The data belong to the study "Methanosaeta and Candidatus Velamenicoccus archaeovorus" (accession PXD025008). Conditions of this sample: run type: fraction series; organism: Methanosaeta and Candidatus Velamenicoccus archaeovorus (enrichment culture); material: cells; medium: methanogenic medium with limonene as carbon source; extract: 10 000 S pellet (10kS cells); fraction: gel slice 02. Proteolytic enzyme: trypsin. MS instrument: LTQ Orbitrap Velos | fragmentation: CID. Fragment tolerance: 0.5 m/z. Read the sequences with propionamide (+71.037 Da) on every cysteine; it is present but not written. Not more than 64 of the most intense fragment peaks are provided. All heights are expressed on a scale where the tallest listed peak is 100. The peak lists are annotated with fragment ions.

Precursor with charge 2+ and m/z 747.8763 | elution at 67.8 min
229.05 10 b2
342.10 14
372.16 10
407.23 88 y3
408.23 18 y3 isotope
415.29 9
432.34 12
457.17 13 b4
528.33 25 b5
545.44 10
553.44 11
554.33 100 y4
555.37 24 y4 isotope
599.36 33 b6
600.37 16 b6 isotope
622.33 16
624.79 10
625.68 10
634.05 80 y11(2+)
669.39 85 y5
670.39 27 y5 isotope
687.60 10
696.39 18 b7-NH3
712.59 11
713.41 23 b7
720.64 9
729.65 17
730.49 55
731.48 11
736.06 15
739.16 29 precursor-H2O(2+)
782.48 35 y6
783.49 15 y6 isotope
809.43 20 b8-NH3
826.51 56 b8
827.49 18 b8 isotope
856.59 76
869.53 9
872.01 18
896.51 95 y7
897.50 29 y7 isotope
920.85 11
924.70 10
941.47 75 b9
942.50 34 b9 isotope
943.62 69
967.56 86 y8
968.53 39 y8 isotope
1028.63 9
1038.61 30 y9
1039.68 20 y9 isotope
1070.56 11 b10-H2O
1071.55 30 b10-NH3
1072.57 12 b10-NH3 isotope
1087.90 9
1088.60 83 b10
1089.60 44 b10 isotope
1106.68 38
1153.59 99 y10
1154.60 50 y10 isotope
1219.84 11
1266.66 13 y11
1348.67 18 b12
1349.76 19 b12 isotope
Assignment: DLIDAANIDFPYK
Conf.: 99%
Also possible: none in contention
Theoretical neutral mass: 1493.7402 Da | Precursor mass error: -1.4 ppm | Explained intensity: 76% | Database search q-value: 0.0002